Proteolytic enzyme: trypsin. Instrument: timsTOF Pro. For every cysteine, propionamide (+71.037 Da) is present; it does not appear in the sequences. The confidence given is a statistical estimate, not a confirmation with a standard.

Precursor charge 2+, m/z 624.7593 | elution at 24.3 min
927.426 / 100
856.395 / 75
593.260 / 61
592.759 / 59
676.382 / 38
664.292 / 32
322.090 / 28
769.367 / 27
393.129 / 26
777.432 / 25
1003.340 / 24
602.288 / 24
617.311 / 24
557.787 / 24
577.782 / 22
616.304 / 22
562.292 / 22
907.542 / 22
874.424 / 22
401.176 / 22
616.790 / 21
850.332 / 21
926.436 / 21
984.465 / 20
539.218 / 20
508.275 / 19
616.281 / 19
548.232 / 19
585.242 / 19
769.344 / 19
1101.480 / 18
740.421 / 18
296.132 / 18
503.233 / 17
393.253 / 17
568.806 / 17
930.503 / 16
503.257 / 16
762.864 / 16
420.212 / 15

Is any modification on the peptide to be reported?
Yes, the peptide has oxidation on M1.

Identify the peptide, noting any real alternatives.
M(ox)CASSCDFVK
Confidence: 99%

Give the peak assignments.
- 322.090: b2
- 393.129: b3
- 393.253: y3
- 508.275: y4
- 592.759: p-CH4SO²⁺
- 593.260: p-CH4SO²⁺ M+1
- 769.367: y6
- 856.395: y7
- 927.426: y8
- 1003.340: b8
- 1101.480: y9